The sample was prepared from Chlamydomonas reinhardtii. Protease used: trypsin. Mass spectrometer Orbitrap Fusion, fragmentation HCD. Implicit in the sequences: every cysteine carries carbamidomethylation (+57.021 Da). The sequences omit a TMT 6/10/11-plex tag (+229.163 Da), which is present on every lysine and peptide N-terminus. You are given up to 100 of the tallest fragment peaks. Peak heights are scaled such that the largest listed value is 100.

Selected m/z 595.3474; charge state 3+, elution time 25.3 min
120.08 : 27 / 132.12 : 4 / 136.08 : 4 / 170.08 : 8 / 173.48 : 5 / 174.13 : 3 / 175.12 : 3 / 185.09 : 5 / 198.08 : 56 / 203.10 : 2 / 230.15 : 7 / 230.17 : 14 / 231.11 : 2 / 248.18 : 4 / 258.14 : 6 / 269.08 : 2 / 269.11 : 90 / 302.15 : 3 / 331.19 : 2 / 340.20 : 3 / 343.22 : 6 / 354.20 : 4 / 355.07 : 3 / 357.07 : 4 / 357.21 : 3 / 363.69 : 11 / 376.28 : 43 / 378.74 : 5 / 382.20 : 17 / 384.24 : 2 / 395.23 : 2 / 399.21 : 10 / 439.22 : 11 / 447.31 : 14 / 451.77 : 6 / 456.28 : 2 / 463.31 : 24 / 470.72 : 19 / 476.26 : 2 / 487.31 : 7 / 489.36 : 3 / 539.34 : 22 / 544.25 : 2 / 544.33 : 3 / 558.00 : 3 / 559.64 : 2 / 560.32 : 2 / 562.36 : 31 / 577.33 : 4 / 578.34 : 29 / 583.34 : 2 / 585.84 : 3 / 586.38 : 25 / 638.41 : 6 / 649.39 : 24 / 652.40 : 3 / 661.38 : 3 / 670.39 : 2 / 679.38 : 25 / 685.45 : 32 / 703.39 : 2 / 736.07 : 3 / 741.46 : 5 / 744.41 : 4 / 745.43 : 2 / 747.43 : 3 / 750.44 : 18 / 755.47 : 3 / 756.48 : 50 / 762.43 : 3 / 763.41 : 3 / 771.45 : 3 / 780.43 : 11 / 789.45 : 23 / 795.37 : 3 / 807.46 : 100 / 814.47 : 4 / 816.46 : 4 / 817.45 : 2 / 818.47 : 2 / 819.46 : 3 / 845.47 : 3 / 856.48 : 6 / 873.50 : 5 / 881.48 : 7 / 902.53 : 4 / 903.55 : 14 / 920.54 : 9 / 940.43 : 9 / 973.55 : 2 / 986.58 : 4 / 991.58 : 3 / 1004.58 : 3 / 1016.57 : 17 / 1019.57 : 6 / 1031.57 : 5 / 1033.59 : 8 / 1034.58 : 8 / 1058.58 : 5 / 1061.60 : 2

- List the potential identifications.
    VGTVVAFTTTN[Deamidated]SK: 0.99

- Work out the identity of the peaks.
    120.08 imm(F)
  230.17 intact tag
  258.14 int(GTV)
  331.19 y4-H2O++
  340.20 y4++
  357.21 int(GTVV)
  376.28 y1+
  463.31 y2+
  487.31 b3+
  578.34 y3+
  586.38 b4+
  661.38 y4-H2O+
  679.38 y4+
  685.45 b5+
  756.48 b6+
  762.43 y5-H2O+
  763.41 y5-NH3+
  780.43 y5+
  881.48 y6+
  903.55 b7+
  986.58 b8-H2O+

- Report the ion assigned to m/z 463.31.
  m/z 463.31 is identified as y2+, representing the last 2 residues (SK), charge 1+.